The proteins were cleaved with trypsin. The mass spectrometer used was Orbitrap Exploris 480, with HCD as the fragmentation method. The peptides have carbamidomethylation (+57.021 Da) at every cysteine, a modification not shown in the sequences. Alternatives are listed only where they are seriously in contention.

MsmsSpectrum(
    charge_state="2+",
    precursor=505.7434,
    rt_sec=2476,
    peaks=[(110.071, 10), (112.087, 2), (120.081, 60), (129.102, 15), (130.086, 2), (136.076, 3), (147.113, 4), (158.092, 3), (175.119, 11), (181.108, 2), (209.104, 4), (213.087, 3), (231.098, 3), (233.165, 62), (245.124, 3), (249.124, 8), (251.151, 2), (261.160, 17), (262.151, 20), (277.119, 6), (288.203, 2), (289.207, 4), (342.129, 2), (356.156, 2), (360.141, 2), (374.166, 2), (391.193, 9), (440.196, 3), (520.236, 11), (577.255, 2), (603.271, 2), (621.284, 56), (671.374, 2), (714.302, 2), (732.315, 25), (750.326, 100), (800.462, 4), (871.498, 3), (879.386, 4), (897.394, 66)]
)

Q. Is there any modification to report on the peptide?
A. Modifications to report: none.

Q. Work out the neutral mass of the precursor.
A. Computed: 1009.472 Da. Method: (m/z − 1.00728) × 2.

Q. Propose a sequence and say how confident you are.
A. IFETEESR
Confidence: very high, 99%

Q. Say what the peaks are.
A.
  112.09 R-17 immonium
  120.08 F immonium
  158.09 y1-17
  175.12 y1
  213.09 internal ET-18
  231.10 internal ET
  233.17 a2
  245.12 y2-17
  249.12 internal FE-28
  261.16 b2
  262.15 y2
  277.12 internal FE
  342.13 internal ETE-18
  360.14 internal ETE
  374.17 y3-17
  391.19 y3
  440.20 y7-18(2+)
  520.24 y4
  603.27 y5-18
  621.28 y5
  732.32 y6-18
  750.33 y6
  879.39 y7-18
  897.39 y7

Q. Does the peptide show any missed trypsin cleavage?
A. Zero missed sites.

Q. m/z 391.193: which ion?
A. m/z 391.193, ion y3, the last 3 residues (ESR), charge 1+.